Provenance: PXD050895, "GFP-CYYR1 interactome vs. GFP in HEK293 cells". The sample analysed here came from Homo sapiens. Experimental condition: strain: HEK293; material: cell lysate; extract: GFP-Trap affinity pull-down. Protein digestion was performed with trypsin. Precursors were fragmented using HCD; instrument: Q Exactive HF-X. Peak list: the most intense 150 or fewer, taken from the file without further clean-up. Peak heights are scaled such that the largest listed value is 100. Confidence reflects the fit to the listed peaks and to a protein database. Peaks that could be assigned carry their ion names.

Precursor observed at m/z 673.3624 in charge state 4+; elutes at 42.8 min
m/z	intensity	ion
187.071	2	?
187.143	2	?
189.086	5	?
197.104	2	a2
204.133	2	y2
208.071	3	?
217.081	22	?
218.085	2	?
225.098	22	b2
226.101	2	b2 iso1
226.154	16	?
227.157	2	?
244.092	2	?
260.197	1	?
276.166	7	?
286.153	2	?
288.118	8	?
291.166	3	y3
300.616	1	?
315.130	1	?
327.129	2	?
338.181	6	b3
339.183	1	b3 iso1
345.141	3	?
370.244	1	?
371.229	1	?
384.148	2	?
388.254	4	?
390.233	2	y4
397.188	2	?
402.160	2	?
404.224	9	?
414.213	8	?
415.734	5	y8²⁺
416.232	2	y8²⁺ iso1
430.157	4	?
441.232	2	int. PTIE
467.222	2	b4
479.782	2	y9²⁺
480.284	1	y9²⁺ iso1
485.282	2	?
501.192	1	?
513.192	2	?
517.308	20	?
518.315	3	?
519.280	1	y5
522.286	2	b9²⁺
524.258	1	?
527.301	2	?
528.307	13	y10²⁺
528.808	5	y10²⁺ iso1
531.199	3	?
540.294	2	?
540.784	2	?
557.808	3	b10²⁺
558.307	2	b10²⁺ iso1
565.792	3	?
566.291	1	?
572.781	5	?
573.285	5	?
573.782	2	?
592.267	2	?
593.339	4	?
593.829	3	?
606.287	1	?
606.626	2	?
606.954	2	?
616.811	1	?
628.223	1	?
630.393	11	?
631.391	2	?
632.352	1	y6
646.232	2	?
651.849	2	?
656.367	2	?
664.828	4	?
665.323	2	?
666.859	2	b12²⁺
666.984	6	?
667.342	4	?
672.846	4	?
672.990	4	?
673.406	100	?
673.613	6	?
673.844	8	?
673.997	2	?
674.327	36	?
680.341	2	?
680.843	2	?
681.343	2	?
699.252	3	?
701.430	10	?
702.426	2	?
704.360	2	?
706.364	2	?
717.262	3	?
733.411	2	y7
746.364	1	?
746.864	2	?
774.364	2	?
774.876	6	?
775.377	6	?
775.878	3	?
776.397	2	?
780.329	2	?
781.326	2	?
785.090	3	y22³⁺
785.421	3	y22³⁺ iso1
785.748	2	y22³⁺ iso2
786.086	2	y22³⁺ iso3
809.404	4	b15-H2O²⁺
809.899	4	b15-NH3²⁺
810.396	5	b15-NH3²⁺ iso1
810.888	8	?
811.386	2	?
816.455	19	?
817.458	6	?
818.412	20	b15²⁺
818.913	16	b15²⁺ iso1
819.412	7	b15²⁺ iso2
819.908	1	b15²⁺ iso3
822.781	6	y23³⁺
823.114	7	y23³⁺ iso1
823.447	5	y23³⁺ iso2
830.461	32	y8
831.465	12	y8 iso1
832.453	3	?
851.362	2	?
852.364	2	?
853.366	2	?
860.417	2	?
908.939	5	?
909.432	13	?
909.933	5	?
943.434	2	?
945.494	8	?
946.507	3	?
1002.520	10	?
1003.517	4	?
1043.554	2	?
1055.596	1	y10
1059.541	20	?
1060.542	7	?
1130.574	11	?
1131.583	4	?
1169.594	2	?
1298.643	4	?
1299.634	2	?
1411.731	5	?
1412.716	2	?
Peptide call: SHIEIIRGHAAFTSDPKPTIEVSGK - 0.99
Modified residues: none; Chemical formula: C119H192N34O37; Calculated monoisotopic mass: 2689.4188 Da; Precursor mass error: +0.6 ppm; Intensity explained: 27%; Backbone bonds with an ion: 15 of 24; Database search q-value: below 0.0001; Species: Homo sapiens; Neutral mass: 2689.420 Da; Stretches of unproven order: S1-H2, I5-H9, A11-F12, T13-D15, G24-K25
Looks chimeric with: TDAGGEDAILQTR, 2+, precursor 673.83. Ions: b2 = 217.081, y2 = 276.166, b3 = 288.118, b4 = 345.141, b5 = 402.160, y3 = 404.224, y4 = 517.308, b6 = 531.199, y5 = 630.393, b7 = 646.232, y6 = 701.430, b8 = 717.262, y7 = 816.455, b10 = 943.434, y8 = 945.494, y9 = 1002.520, y10 = 1059.541, y11 = 1130.574